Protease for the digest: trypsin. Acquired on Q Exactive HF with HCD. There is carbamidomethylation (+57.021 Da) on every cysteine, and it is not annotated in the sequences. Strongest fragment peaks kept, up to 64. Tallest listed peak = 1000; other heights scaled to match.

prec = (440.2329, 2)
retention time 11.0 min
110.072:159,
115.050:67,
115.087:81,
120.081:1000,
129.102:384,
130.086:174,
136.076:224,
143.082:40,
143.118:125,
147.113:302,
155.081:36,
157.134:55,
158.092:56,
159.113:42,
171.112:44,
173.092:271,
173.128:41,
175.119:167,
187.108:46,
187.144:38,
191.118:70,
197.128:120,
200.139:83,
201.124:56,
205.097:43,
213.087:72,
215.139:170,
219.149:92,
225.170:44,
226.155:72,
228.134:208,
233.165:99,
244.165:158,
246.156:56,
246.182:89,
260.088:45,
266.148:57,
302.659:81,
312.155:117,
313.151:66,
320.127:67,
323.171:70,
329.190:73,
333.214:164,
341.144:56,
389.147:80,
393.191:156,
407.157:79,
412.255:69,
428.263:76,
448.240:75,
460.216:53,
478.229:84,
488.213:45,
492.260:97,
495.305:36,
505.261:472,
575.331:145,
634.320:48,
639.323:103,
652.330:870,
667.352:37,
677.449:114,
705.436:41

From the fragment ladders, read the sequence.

Neutral precursor mass: 878.451 Da, from m/z 440.2329 at charge 2+.

y ladder, starting at 19.018 for water plus a proton, read from the C-terminus:
y1 147.113: +128.095 = K
y2 246.182: +99.069 = V
y3 333.214: +87.032 = S
y4 448.240: +115.026 = D
y5 505.261: +57.021 = G
y6 652.330: +147.069 = F
Remainder from the last y ion to MH+: 227.13 = a gap that could be A + R, or L/I + N, or Q + V

The b series goes from the N-terminus, and its starting value is a proton (1.007):
b 115.050: +114.043 = maybe N, or G + G
b 228.134: +113.084 = L/I

That gives [114.043]LFGDSVK; these steps do not settle the rest. L is written for L/I.

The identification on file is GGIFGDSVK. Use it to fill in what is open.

GG weighs 114.043, for the gap of 114.043.
Calculated mass 878.450 Da; observed 878.451 Da.

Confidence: almost certain
Peak assignments: 147.113 [y1], 246.182 [y2], 333.214 [y3], 448.240 [y4], 505.261 [y5], 652.330 [y6], 115.050 [b2], 228.134 [b3], 129.102 [y1-H2O], 130.086 [y1-NH3], 634.320 [y6-H2O], 200.139 [a3], 143.118 [int(GI-CO)], 159.113 [int(SV-CO)], 171.112 [int(GI)], 187.108 [int(SV)], 205.097 [int(FG)], 260.088 [int(GDS)], 407.157 [int(FGDS)], 120.081 [imm F]